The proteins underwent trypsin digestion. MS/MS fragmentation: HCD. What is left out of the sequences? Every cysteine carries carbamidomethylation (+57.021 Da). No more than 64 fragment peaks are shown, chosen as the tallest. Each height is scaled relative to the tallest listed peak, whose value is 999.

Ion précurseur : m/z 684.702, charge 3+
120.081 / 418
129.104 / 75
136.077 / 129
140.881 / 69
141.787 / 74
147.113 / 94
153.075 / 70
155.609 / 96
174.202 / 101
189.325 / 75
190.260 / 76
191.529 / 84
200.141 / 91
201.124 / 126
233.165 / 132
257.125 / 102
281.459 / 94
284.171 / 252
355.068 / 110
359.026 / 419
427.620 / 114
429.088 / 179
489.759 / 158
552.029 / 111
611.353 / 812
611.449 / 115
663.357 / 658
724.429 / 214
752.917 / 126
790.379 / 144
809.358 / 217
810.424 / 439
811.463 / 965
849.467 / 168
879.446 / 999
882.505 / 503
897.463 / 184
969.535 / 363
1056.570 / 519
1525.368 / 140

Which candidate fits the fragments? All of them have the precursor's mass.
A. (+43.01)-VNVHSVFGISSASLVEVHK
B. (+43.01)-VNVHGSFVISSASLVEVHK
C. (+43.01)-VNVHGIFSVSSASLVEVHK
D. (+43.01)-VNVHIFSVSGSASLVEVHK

C: (+43.01)-VNVHGIFSVSSASLVEVHK.

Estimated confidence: 99%
Peak identities:
- 147.113: y1
- 284.171: y2
- 611.353: y5
- 724.429: y6
- 811.463: y7
- 882.505: y8
- 969.535: y9
- 1056.570: y10
- 257.125: b2
- 663.357: b6
- 810.424: b7
- 897.463: b8
- 129.104: y1-H2O
- 879.446: b8-H2O
- 489.759: b9-H2O²⁺
- 201.124: int SL
- 120.081: immonium F